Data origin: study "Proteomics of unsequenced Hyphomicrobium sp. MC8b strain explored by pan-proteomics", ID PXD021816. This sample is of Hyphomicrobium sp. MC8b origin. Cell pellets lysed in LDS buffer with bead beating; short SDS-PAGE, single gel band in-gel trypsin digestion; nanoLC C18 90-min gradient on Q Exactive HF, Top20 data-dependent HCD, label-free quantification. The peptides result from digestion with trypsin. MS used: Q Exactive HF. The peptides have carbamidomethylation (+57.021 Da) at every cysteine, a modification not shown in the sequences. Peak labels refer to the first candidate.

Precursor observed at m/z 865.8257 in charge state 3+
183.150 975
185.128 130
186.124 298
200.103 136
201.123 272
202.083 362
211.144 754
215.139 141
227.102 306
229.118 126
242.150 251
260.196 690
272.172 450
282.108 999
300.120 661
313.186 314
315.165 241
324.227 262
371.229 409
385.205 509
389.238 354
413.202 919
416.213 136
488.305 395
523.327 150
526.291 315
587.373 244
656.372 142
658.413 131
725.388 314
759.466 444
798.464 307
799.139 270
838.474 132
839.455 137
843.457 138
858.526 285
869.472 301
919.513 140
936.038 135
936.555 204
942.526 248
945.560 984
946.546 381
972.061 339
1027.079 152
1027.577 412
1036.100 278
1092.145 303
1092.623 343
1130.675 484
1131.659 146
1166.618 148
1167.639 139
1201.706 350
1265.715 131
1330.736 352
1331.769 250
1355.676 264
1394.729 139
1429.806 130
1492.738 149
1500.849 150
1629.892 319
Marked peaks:
y2: 260.196
y3: 389.238
y4: 488.305
y5: 587.373
y6: 658.413
y7: 759.466
y8: 858.526
y9: 945.560
y11: 1130.675
y12: 1201.706
y13: 1330.736
y14: 1429.806
y15: 1500.849
y16: 1629.892
y18++: 936.038
y21++: 1092.145
y23+++: 798.464
b3: 300.120
b4: 413.202
b5: 526.291
b7: 725.388
b8: 838.474
b11: 1166.618
b12: 1265.715
b13: 1394.729
b17++: 869.472
y3-H2O: 371.229
y20-NH3++: 1027.079
b3-H2O: 282.108
a4: 385.205
int. PI-CO: 183.150
int. AL: 185.128
int. GK: 186.124
int. QA: 200.103
int. VT: 201.123
int. PI: 211.144
int. VE: 229.118
int. IQ: 242.150
int. IQA: 313.186
int. PII: 324.227
Candidates, best first:
- DSPIIQALKEAVEAGKSVTAVVELK (firm)
Chemical formula: C115H199N29O38
Theoretical neutral mass: 2594.4531 Da
Backbone bonds with an ion: 20 of 24
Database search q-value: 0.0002
Precursor neutral mass: 2594.455 Da
Order taken from the database: D1-S2, Q6-A7, G15-K16, L24-K25